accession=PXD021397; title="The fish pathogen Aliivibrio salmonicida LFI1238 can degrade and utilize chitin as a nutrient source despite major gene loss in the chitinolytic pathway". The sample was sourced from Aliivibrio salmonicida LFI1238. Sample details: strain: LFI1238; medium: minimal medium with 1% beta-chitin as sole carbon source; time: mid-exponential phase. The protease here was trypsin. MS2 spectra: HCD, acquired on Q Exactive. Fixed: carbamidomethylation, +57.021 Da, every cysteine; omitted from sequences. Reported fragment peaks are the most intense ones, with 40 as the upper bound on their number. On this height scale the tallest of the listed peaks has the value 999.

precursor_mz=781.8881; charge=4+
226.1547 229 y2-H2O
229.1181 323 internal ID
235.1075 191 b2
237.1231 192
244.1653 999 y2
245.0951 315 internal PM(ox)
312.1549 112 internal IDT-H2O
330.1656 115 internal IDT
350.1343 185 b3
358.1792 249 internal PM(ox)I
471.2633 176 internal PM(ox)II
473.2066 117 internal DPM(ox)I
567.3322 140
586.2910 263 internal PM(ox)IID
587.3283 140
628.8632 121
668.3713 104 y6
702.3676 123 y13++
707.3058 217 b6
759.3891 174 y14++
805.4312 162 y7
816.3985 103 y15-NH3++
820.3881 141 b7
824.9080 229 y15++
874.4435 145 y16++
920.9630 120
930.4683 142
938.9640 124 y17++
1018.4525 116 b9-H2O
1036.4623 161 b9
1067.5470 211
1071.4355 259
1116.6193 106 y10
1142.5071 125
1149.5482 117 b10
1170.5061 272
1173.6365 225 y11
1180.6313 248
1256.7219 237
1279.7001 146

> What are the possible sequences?
SFDPM(ox)IIDTLVEVMNTEGPTLHTHSVPK (confidence 99%)

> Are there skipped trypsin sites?
Count: 0.

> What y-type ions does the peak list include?
y2, y6, y7, y10, y11, y13, y14, y15, y16 and y17.

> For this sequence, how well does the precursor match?
Compared with the calculated m/z (781.8887), the error amounts to -0.8 ppm.

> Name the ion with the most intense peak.
The ion y2 accounts for m/z 244.1653: the last 2 residues (PK), charge 1+.